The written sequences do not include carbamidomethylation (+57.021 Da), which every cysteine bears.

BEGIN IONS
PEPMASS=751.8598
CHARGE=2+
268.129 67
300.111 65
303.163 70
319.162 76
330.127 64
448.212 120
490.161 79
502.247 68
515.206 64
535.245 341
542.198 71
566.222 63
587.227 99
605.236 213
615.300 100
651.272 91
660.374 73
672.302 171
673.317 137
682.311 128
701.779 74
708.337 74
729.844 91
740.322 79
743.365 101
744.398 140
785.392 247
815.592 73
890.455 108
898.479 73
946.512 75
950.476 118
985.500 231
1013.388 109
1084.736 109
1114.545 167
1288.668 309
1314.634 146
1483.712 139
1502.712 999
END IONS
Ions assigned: y5 (535.25), y7 (785.39), y9 (985.50), b6 (605.24), y6 (672.30), y10 (1114.55), y12 (1314.63), y4 (448.21), b6-H2O (587.23), y13^2+ (708.34), y8 (898.48), internal-EAE (330.13)
Candidate: STEAESILHSEGSR (99%)
Molecular formula: C60H99N19O26 | Monoisotopic mass: 1501.7009 Da | Explained intensity: 35% | Protein match: Inactive tyrosine-protein kinase PEAK1 (Peak1, Q69Z38) | Location: 901-914 | Taxon: Mus musculus | Neutral mass: 1501.705 Da

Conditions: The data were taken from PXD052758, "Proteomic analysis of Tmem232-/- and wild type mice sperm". Taxonomy: Mus musculus. Sample conditions: material: sperm from caudal epididymis; time: 8 weeks old; multiplexed genotypes: Tmem232 knockout and wild type. Peptides were produced with trypsin as the protease. Mass spectrometer used: timsTOF Pro. Fragment peaks have been charge-reduced to 1+ wherever their charge could be determined.